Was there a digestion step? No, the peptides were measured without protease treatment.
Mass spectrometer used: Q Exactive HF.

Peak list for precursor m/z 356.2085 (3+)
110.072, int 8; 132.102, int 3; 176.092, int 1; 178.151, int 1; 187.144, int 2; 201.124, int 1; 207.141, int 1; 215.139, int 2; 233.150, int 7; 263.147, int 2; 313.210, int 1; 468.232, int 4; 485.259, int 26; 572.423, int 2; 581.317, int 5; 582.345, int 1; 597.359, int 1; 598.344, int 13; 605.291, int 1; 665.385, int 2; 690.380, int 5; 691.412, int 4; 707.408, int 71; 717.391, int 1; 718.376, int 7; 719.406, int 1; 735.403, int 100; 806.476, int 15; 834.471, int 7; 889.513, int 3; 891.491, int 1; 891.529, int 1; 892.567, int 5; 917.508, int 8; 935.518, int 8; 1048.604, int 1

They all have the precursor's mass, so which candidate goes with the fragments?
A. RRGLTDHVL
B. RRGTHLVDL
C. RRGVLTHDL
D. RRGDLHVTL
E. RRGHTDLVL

D
b and y ion matches: 3 for A, 3 for B, 3 for C, 8 for D and 3 for E.

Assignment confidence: 0.99
Matched peaks: {"132.102": "y(1)", "233.150": "y(2)", "313.210": "b(2)", "485.259": "b(4)", "598.344": "b(5)", "735.403": "b(6)", "834.471": "b(7)", "935.518": "b(8)", "215.139": "y(2)-H2O", "468.232": "b(4)-NH3", "581.317": "b(5)-NH3", "717.391": "b(6)-H2O", "718.376": "b(6)-NH3", "917.508": "b(8)-H2O", "707.408": "a(6)", "806.476": "a(7)", "201.124": "int VT", "110.072": "imm H"}